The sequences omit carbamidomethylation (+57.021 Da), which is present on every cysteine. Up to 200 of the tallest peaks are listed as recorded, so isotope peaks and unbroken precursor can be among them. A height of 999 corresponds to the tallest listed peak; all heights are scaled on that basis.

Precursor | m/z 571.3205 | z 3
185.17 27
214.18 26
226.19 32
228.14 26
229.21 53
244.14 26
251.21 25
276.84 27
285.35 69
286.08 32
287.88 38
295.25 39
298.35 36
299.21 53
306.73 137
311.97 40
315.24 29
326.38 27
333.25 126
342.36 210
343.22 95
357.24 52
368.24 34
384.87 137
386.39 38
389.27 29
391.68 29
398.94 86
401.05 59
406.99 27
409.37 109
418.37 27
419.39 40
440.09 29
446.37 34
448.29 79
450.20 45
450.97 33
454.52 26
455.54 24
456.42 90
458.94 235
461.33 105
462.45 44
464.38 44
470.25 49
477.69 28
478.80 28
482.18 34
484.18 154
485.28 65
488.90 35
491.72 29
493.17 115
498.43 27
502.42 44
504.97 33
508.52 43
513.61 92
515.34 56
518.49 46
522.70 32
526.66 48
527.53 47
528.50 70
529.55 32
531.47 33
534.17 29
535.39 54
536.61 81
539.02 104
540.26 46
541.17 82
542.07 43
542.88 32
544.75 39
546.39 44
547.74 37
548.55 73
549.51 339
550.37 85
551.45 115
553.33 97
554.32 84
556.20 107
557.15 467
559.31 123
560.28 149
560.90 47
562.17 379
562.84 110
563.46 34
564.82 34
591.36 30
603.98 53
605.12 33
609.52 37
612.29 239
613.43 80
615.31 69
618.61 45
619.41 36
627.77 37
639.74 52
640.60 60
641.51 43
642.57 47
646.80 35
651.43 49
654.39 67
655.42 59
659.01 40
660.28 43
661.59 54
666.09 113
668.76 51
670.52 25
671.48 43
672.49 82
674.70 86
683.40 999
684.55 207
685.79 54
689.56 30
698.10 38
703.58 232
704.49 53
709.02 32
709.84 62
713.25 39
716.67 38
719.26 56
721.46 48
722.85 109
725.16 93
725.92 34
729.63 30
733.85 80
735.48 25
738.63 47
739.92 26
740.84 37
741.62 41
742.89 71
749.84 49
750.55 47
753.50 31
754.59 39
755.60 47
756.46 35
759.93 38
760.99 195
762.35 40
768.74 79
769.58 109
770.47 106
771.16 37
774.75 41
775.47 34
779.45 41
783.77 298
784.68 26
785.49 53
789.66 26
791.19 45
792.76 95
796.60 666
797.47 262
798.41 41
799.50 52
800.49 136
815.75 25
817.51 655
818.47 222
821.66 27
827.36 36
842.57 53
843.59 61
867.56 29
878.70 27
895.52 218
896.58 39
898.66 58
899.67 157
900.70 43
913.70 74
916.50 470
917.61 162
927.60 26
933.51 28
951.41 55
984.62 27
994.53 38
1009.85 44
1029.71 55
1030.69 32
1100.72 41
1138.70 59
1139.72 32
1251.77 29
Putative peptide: (carb)-GQRVQAIVNELKGEK
Reliability: 0.75
Runners-up: none of these (0.25)
Measured neutral mass: 1710.940 Da
Assigned peaks: y3 (333.25), y4 (461.33), y6 (703.58), y7 (817.51), y7++ (409.37), y8 (916.50), y8++ (458.94), y9 (1029.71), y10 (1100.72), b4 (484.18), b5 (612.29), b5++ (306.73), b6 (683.40), b6++ (342.36), b7 (796.60), b7++ (398.94), b8 (895.52), b10 (1138.70), b11 (1251.77), b14++ (783.77), y4 isotope (462.45), b4 isotope (485.28), b5 isotope (613.43), b6 isotope (684.55), y6 isotope (704.49), b7 isotope (797.47), y7 isotope (818.47), b8 isotope (896.58), y8 isotope (917.61), y9 isotope (1030.69), b10 isotope (1139.72)

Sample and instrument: Derived from Bacillus subtilis subsp. subtilis str. 168. Sample details: strain: 168 trp+; material: cells; extract: Lys-C digest; method: LTQ Orbitrap Elite, CID. The technique used to fragment the peptides was CID. Expect fragment mass errors of up to 0.5 m/z.